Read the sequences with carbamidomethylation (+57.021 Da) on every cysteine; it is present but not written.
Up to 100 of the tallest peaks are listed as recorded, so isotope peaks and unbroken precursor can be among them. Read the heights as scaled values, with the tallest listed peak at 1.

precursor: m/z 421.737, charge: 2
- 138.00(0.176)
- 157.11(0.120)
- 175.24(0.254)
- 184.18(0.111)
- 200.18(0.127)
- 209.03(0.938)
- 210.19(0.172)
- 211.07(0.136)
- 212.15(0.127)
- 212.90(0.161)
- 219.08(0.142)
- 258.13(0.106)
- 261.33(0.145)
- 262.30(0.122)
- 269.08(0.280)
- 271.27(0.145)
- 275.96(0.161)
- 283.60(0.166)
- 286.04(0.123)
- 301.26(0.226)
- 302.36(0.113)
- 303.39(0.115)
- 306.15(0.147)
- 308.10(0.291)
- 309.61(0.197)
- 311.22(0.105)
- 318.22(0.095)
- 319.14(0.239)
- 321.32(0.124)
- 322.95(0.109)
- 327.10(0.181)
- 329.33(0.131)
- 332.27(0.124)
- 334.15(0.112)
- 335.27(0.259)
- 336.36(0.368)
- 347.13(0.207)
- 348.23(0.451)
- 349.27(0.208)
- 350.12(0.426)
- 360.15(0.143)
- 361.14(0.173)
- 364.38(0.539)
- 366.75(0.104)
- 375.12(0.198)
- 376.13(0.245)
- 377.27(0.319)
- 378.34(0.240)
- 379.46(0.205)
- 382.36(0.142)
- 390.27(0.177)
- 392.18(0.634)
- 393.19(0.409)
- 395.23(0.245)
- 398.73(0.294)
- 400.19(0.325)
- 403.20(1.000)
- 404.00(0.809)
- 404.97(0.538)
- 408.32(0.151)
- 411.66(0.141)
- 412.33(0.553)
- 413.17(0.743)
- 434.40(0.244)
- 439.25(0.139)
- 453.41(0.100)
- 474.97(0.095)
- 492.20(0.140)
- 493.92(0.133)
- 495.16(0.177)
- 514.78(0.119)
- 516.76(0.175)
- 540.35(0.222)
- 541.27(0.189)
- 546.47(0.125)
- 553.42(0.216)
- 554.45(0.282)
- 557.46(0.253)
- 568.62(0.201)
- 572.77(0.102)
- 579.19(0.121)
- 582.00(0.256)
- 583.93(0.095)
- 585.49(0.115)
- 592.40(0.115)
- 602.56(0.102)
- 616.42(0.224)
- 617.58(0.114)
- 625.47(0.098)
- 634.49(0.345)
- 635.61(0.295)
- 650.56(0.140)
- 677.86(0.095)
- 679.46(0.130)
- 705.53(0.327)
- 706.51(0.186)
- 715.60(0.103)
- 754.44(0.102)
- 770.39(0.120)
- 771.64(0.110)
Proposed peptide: HASLMKR, probability 0.50
Interpreted peaks: 175.24 = y1, 209.03 = b2, 303.39 = y2, 413.17 = precursor-H2O^2+, 434.40 = y3, 540.35 = b5, 634.49 = y5, 705.53 = y6, 706.51 = y6 iso1

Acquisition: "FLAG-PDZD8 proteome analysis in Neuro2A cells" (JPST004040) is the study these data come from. Sample from Mus musculus. The proteins had been digested by trypsin. Which instrument? LTQ Orbitrap. Low-resolution MS/MS; allow 0.5 m/z on fragment masses.